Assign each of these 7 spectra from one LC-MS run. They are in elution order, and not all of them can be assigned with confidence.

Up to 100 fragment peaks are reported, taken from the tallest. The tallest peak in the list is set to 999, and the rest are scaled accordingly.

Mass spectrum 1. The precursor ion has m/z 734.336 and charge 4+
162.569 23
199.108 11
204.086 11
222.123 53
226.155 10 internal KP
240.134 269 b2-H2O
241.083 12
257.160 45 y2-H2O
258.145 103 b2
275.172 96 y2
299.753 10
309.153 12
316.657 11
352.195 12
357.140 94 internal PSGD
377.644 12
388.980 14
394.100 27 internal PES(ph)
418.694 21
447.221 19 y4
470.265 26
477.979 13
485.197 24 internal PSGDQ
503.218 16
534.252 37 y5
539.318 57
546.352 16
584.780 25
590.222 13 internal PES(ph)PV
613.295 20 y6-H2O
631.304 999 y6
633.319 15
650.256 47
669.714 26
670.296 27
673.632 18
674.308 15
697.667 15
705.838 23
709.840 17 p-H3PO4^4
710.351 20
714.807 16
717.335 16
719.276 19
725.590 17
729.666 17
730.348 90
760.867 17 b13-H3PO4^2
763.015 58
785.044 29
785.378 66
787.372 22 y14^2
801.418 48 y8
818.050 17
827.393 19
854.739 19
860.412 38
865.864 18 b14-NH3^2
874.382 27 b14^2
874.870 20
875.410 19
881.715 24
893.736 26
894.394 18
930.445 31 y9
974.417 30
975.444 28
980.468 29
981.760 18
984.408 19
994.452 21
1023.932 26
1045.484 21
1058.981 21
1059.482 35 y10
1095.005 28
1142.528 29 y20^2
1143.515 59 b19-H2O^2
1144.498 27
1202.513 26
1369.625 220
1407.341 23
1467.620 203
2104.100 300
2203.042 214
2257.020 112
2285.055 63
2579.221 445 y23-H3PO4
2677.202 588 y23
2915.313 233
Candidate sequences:
1) EKPES(ph)PVEEKQQEEKEEAVPSGDQK (99%)
Neutral mass: 2933.315 Da | Residues the ladder does not order: E1-K2, P3-S5, P6-Q11, Q12-E14, A18-V19, G22-D23, Q24-K25

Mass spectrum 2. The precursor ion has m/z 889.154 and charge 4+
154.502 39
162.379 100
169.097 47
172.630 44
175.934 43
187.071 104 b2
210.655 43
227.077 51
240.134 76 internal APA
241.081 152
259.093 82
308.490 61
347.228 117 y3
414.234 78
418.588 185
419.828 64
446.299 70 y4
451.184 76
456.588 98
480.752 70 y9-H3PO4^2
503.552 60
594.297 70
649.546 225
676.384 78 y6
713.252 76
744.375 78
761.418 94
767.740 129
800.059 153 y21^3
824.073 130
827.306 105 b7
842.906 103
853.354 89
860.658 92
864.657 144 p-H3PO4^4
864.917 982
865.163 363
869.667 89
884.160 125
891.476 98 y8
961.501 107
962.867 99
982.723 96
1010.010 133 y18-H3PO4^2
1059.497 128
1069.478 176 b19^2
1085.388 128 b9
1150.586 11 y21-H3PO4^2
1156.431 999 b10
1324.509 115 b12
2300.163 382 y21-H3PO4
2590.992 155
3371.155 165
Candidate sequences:
1) DAC(cam)THQNEEAPALSQKEDITEKS(ph)QSTEVSIK (75%)
2) DAC(cam)THQNEEAPALSQKEDIT(ph)EKSQSTEVSIK (5%)
3) DAC(cam)THQNEEAPALSQKEDITEKSQS(ph)TEVSIK (5%)
The site of the modification is ambiguous.
Neutral mass: 3552.587 Da

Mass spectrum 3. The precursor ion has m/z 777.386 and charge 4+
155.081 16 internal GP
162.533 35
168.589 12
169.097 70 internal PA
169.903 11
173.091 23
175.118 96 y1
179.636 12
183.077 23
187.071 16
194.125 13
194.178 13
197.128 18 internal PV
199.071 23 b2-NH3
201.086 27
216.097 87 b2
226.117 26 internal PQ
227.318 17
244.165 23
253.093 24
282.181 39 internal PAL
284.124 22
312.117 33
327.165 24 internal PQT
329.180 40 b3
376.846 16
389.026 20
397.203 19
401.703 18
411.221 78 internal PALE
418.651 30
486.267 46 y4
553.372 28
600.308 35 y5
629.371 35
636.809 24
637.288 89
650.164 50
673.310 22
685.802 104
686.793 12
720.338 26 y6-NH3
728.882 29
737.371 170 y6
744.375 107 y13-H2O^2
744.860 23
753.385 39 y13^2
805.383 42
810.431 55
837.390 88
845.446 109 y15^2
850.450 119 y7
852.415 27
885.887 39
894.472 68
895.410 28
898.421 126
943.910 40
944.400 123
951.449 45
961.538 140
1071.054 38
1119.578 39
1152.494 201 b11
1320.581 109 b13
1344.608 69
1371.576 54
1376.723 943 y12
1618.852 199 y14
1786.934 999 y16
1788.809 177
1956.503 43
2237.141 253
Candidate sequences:
1) TNLASS(ph)PKDTGPAPALEPQTTVIHNPVDR (65%)
2) TNLAS(ph)SPKDTGPAPALEPQTTVIHNPVDR (15%)
3) TNLASSPKDT(ph)GPAPALEPQTTVIHNPVDR (5%)
The site of the modification is ambiguous.
Neutral mass: 3105.515 Da

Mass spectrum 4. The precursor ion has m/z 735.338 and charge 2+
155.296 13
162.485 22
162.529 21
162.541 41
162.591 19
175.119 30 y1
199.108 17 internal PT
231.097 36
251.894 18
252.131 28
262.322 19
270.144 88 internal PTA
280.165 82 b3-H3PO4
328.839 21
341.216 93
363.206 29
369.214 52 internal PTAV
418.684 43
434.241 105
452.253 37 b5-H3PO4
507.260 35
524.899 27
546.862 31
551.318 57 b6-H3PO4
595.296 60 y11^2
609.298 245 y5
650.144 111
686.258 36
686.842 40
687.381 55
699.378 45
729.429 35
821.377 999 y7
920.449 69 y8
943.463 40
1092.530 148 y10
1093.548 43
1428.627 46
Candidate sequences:
1) S(ph)LPTAVPDSPSYR (99%)
Neutral mass: 1468.661 Da | Residues the ladder does not order: S1-L2, T4-A5, P7-D8, S9-Y12

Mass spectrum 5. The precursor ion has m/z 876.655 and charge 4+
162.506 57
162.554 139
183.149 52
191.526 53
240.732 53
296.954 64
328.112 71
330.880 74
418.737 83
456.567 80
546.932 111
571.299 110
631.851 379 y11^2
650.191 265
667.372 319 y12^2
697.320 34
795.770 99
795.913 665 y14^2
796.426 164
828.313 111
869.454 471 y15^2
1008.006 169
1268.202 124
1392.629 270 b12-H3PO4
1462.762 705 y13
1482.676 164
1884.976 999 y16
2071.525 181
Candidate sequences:
1) S(ph)QHEEIELVSEEEFFQEAPAEISRPHVTR (80%)
2) SQHEEIELVS(ph)EEEFFQEAPAEISRPHVTR (5%)
The site of the modification is ambiguous.
Neutral mass: 3502.591 Da

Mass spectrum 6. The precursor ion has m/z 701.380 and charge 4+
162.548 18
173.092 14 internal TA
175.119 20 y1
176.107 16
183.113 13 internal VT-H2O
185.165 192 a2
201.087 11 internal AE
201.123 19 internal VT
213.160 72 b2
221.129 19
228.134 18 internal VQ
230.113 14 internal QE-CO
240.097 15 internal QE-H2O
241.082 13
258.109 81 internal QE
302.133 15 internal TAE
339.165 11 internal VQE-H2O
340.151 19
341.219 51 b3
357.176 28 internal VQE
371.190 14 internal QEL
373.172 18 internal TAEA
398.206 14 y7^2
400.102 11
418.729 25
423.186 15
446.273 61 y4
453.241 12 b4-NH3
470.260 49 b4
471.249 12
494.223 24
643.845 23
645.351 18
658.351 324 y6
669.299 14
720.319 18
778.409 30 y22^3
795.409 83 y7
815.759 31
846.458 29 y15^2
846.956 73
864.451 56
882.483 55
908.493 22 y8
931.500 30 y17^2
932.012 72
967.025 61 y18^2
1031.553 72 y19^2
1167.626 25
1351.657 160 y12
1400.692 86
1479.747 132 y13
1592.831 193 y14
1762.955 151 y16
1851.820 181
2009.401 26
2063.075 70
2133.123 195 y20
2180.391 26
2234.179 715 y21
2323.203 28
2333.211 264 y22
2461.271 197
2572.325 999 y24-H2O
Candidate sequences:
1) IVQEVTAEAVAVLKGEQELHPDTAVR (99%)
Neutral mass: 2801.491 Da | Residues the ladder does not order: I1-V2, G15-E18, P21-D22, T23-V25

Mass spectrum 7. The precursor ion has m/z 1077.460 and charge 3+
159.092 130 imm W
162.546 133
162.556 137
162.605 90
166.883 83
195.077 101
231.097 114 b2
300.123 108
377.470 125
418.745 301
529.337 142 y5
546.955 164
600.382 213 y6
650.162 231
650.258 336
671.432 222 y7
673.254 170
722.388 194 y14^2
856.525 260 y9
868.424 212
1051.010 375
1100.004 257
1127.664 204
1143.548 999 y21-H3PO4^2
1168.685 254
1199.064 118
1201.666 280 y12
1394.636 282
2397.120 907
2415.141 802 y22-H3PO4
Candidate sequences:
1) TEDGEWEWS(ph)DDELDLESEEGKAAVAALR (85%)
Neutral mass: 3229.358 Da | Residues the ladder does not order: T1-E2, D3-D14, L15-E16, S17-E19, G20-K21, V24-R28

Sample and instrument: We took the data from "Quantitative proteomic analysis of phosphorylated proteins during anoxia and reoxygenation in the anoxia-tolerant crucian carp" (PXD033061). Source organism: Carassius carassius. Experimental condition: material: brain; extract: phosphopeptides (TiO2 enrichment). Protein cleavage by trypsin. MS instrument: Q Exactive.